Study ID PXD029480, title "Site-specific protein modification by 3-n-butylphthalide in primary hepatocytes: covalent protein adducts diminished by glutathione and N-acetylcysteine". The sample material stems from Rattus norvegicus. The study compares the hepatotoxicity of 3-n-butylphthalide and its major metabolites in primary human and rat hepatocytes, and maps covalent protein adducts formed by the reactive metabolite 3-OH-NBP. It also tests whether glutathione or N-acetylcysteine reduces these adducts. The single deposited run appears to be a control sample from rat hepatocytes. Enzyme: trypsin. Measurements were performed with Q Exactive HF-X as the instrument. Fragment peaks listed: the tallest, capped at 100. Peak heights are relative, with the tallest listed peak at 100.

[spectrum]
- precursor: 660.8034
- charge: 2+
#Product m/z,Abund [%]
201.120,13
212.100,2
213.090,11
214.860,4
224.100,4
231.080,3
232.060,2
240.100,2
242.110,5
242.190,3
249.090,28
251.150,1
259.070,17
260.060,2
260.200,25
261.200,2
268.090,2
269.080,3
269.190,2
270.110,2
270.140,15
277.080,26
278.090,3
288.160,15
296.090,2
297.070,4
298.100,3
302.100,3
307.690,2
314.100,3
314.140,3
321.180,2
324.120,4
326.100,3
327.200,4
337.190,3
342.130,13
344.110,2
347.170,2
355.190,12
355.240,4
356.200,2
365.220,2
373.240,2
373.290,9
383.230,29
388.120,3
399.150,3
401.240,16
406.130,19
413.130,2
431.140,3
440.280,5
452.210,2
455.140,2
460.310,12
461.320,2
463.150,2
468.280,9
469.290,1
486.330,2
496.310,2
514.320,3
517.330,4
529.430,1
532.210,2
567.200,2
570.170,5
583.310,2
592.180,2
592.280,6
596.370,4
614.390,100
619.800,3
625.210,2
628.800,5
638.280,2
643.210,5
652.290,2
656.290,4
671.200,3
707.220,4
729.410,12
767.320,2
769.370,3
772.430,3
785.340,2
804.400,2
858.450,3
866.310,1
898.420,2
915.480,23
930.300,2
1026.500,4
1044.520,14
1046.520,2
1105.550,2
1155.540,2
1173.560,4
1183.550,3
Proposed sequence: M[+15.9949]EEGEDPGSLIK
Certainty: secure, 99%
Close rivals: -
Mods: oxidation on M1
Explained intensity: 55%
Backbone bonds with an ion: 9 of 11
Organism: Rattus norvegicus
Observed mass: 1319.592 Da
Order not shown by the fragments: S9-L10, I11-K12
Fragment annotation: 260.200 -> y2, 460.310 -> y4, 517.330 -> y5, 614.390 -> y6, 729.410 -> y7, 858.450 -> y8, 915.480 -> y9, 1044.520 -> y10, 1173.560 -> y11, 277.080 -> b2, 406.130 -> b3, 463.150 -> b4, 707.220 -> b6, 596.370 -> y6-H2O, 356.200 -> y7-H2O 2+, 1026.500 -> y10-H2O, 1155.540 -> y11-H2O, 259.070 -> b2-H2O, 342.130 -> b3-CH4SO, 388.120 -> b3-H2O, 399.150 -> b4-CH4SO, 930.300 -> b9-H2O, 249.090 -> a2, 628.800 -> precursor-CH4SO 2+, 652.290 -> precursor-NH3 2+, 270.110 -> int. DPG, 302.100 -> int. GED, 431.140 -> int. EGED, 468.280 -> int. PGSLI